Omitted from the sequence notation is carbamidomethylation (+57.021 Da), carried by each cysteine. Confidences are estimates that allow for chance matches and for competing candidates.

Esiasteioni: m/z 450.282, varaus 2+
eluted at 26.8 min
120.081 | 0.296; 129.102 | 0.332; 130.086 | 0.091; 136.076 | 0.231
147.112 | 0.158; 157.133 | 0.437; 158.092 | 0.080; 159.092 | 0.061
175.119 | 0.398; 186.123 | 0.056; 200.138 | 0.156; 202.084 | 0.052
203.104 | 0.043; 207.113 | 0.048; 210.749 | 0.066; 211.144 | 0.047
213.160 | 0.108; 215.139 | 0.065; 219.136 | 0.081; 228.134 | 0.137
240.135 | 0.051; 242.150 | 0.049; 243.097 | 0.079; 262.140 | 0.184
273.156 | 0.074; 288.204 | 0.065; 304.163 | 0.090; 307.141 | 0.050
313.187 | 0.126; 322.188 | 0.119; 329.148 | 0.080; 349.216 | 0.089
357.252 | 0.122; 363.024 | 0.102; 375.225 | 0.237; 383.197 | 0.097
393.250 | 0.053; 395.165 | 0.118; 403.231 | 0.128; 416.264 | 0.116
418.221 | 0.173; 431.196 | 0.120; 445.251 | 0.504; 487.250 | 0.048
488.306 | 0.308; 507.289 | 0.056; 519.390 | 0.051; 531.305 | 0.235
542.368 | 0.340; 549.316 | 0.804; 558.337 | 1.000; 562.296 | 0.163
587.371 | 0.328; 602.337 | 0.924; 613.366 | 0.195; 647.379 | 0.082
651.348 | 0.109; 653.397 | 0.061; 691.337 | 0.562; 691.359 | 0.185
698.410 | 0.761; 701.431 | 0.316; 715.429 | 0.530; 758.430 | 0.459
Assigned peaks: 129.102 y1-18 | 130.086 y1-17 | 147.112 y1 | 157.133 a2 | 262.140 y2 | 313.187 b3 | 349.216 y6-18^2+ | 375.225 y3 | 488.306 y4 | 587.371 y5 | 698.410 y6-17 | 715.429 y6
Plausible peptides:
1. AIQVLLDK (0.98)
Modifications: none; Elemental formula: C41H74N10O12; Monoisotopic mass: 898.5488 Da; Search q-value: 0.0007; Residues whose order the peaks leave open: A1-I2

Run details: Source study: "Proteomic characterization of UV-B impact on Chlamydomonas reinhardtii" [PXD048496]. The sample was obtained from Chlamydomonas reinhardtii. The sample: material: cells, membrane-enriched pellet; treatment: control (UV-B blocked); time: 16 h; medium: High Salt Medium. The protease here was trypsin. Note that the instrument was Q Exactive HF.